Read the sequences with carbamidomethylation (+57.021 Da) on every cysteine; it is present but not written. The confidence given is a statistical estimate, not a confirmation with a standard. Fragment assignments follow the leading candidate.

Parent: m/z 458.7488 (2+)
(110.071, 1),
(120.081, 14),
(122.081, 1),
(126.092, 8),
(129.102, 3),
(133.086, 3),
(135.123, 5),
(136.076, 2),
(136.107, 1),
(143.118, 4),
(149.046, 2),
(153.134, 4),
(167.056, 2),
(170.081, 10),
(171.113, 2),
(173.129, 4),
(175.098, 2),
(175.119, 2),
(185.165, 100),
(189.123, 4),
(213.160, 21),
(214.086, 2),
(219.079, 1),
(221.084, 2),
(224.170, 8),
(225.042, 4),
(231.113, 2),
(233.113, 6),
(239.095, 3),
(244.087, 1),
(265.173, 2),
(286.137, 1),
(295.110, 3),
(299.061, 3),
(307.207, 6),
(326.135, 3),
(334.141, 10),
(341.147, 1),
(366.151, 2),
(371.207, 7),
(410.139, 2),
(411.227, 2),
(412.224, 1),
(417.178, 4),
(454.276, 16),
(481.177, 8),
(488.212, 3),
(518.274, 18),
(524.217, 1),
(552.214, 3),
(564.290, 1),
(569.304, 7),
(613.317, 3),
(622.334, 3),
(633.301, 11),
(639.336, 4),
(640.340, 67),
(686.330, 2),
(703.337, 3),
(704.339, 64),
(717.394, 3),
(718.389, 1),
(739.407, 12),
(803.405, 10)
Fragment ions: 185.165 a2, 640.340 y6-CH4SO, 704.339 y6, 213.160 b2, 518.274 y4, 454.276 y4-CH4SO, 120.081 imm. F, 739.407 y7-CH4SO, 633.301 y5, 334.141 ADF internal, 803.405 y7, 224.170 y2, 481.177 ADFM(+15.99) internal, 371.207 y3, 569.304 y5-CH4SO, 307.207 y3-CH4SO, 135.123 y1-H2O, 143.118 VA-CO internal, 153.134 y1, 295.110 FM(+15.99) internal, 410.139 DFM(+15.99) internal, 686.330 y6-H2O, 171.113 VA internal, 366.151 FM(+15.99)A internal, 286.137 VAD internal, 219.079 M(+15.99)A internal, 136.107 y1-NH3
Top candidate: LVADFM(+15.99)AK(+6.02) - secure
Formula: C35[13C]6H67N9O12S
Share of listed intensity explained: 80%
Bond coverage: 7 of 7
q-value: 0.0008
Protein match: Alcohol dehydrogenase 1 (Adh1, P00329)
Protein positions: 332-339
Protein's organism: Mus musculus
Order not fixed by the main ion series: none

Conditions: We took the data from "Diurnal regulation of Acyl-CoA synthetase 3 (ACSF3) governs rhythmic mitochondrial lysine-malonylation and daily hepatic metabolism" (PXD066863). The sample was prepared from Mus musculus. Experimental condition: material: liver; genotype: Acsf3 knockdown (sh-Acsf3); time: 21 hour; extract: anti-malonyl-lysine antibody enrichment; spike-in: heavy SILAC liver reference mix. The peptides result from digestion with trypsin. Fragmentation was carried out by HCD, with Orbitrap Exploris 480 as the instrument.